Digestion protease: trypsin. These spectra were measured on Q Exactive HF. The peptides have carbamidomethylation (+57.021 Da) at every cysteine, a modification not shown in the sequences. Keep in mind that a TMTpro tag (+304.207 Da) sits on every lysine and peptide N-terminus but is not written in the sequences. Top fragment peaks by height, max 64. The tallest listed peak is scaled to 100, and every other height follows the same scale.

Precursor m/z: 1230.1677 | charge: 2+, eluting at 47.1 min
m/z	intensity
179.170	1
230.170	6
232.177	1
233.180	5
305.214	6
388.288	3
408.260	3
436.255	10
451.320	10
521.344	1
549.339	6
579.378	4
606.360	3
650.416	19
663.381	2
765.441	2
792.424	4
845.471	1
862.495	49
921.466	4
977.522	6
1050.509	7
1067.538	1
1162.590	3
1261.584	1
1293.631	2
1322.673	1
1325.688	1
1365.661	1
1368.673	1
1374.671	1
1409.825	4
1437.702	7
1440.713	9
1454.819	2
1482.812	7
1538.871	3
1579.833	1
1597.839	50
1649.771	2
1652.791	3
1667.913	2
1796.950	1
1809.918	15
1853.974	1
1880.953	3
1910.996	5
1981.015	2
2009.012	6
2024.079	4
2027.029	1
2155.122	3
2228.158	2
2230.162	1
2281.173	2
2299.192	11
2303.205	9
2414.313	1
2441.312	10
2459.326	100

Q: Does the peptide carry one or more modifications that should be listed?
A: Modifications to report: none.

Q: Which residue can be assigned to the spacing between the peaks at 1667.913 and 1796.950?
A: The gap is 129.037, which matches glutamate (E), residue mass 129.043.

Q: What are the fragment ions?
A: 451.320 (y1), 579.378 (y2), 650.416 (y3), 765.441 (y4), 862.495 (y5), 977.522 (y6), 1409.825 (y7), 1538.871 (y8), 1667.913 (y9), 1796.950 (y10), 1853.974 (y11), 1910.996 (y12), 2024.079 (y13), 436.255 (b1), 549.339 (b2), 606.360 (b3), 663.381 (b4), 792.424 (b5), 921.466 (b6), 1050.509 (b7), 1482.812 (b8), 1597.839 (b9), 1809.918 (b11), 1880.953 (b12), 2009.012 (b13), 845.471 (y5-NH3), 1579.833 (b9-H2O), 408.260 (a1), 521.344 (a2), 1454.819 (a8), 1981.015 (a13), 2459.326 (precursor), 305.214 (whole tag)

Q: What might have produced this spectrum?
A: MLGGEEEKDPDAQK (99%)

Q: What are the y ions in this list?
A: y1, y2, y3, y4, y5, y6, y7, y8, y9, y10, y11, y12 and y13.

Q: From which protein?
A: Complexin-2 (Cplx2, P84087), residues 19 to 32.

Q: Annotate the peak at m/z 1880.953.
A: m/z 1880.953 corresponds to b12, i.e. the first 12 residues (MLGGEEEKDPDA), charge 1+.